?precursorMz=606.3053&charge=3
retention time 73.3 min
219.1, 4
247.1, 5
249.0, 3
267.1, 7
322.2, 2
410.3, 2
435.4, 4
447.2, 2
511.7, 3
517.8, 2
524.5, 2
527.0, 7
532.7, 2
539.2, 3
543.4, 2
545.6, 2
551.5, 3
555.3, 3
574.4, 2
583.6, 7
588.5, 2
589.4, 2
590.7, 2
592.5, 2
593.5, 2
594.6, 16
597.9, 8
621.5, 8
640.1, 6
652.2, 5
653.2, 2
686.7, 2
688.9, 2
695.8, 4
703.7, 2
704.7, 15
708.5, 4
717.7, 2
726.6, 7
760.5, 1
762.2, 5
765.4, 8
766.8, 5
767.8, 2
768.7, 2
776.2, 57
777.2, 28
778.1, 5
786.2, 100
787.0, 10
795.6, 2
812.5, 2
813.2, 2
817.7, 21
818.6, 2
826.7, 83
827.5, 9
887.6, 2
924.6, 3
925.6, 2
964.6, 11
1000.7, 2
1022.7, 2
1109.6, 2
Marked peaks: 267.1: y2+, 593.5: y5+, 708.5: y6+, 924.6: y8+, 527.0: y9++, 583.6: y10++, 640.1: y11++, 704.7: y12++, 786.2: y13++, 247.1: b2+, 410.3: b3+, 539.2: b4+, 652.2: b5+, 765.4: b6+, 511.7: b8++, 1109.6: b9+, 555.3: b9++, 726.6: b12++, 776.2: b13++, 826.7: b14++, 219.1: a2+, 817.7: b14-H2O++ or b14-NH3++, 653.2: b5+ isotope, 925.6: y8+ isotope
Match: DMYEIIKESDKVVTF (99%)
Elemental formula: C82H129N17O27S; Observed mass: 1815.894 Da; Order not fixed by the main ion series: D1-M2, K11-V12

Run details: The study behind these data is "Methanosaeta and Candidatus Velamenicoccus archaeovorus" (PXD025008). The peptides result from digestion with trypsin. Acquisition details: instrument LTQ Orbitrap Velos, fragmentation CID. Fragment tolerance: 0.5 m/z.